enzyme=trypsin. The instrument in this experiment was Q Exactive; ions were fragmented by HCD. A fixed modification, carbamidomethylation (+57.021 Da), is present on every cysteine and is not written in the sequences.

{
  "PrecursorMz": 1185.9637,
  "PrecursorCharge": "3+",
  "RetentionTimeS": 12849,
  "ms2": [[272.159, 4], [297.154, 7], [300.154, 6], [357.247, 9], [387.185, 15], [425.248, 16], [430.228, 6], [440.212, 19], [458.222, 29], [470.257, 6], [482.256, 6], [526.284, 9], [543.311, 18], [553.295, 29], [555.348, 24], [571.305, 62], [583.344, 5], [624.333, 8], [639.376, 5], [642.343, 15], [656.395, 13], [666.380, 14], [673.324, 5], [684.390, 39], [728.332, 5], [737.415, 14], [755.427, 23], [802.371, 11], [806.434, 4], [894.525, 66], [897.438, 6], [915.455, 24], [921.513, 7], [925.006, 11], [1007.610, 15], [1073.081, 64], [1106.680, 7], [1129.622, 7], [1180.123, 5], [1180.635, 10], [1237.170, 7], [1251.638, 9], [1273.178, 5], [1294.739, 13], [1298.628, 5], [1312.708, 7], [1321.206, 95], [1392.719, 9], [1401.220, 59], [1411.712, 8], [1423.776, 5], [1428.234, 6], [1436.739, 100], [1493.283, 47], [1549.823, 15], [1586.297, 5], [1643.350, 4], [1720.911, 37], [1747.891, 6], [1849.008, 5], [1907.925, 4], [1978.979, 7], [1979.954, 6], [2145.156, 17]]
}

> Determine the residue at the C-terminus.
Lysine, symbol K.

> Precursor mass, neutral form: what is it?
Result 3554.869 Da; calc: (m/z − 1.00728) × 3.

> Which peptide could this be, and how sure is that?
TGLDALIACPANTLPAQKPEAEGMVIPIEPTPLK
Match probability: 0.99
Not ruled out: none close

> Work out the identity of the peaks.
357.247 y3, 555.348 y5, 894.525 y8, 1007.610 y9, 1106.680 y10, 1294.739 y12, 1423.776 y13, 1720.911 y16, 1849.008 y17, 925.006 y17++, 2145.156 y20, 1073.081 y20++, 1129.622 y21++, 1237.170 y23++, 1321.206 y25++, 1401.220 y26++, 1493.283 y28++, 272.159 b3, 387.185 b4, 458.222 b5, 571.305 b6, 684.390 b7, 755.427 b8, 915.455 b9, 1298.628 b13, 1411.712 b14, 1436.739 b28++, 1312.708 y25-NH3++, 1392.719 y26-NH3++, 440.212 b5-H2O, 553.295 b6-H2O, 666.380 b7-H2O, 737.415 b8-H2O, 897.438 b9-H2O, 1428.234 b28-NH3++, 430.228 a5, 543.311 a6, 656.395 a7, 297.154 internal-PAQ, 300.154 internal-LDA, 425.248 internal-PAQK

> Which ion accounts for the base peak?
For m/z 1436.739, the assignment is b28++: the first 28 residues (TGLDALIACPANTLPAQKPEAEGMVIPI), charge 2+.

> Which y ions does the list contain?
y3, y5, y8, y9, y10, y12, y13, y16, y17, y20, y21, y23, y25, y26 and y28.